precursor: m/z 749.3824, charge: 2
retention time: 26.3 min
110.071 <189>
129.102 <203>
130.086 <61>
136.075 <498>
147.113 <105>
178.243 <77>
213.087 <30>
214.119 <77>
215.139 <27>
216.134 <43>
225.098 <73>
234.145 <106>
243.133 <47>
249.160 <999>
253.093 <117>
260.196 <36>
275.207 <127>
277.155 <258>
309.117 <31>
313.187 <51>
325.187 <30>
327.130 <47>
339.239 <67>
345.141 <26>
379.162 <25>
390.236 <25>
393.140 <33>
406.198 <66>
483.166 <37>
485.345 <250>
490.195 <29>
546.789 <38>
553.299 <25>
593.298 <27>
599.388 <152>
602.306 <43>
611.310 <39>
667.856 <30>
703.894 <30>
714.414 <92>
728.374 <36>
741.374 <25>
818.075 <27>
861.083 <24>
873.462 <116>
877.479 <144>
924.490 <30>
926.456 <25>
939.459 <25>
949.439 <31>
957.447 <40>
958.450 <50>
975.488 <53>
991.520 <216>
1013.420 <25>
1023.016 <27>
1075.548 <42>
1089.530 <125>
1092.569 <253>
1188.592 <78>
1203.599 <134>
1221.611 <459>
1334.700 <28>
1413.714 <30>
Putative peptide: YIETNYDNPIKK (0.99)
Mods: none
Elemental formula: C68H104N16O22
Theoretical neutral mass: 1496.7511 Da
Error: -0.6 ppm
Bond coverage: 10 of 11
Stretches of unproven order: P9-I10
Explained peaks:
  129.102 y1-H2O
  130.086 y1-NH3
  136.075 immonium Y
  147.113 y1
  215.139 internal IE-CO
  243.133 internal IE
  249.160 a2
  275.207 y2
  277.155 b2
  325.187 internal NPI
  327.130 internal DNP
  339.239 internal PIK
  345.141 internal ETN
  379.162 internal TNY
  393.140 internal NYD
  406.198 b3
  485.345 y4
  490.195 internal YDNP
  546.789 y9^2
  599.388 y5
  602.306 y10-H2O^2
  611.310 y10^2
  667.856 y11^2
  714.414 y6
  877.479 y7
  991.520 y8
  1013.420 b8
  1075.548 y9-NH3
  1092.569 y9
  1203.599 y10-H2O
  1221.611 y10
  1334.700 y11

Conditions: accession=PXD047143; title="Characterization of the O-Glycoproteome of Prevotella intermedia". The sample under study is from Prevotella intermedia ATCC 25611 = DSM 20706. Cells lysed and fractionated; SDS-PAGE into 12 gel segments, in-gel trypsin digestion; Dionex UHPLC with Orbitrap Fusion Lumos, FAIMS, HCD/CID/ETD/EThcD. Sample details: strain: ATCC 25611. The digestion used trypsin. The mass spectrometer used was Orbitrap Fusion Lumos, with HCD as the fragmentation method.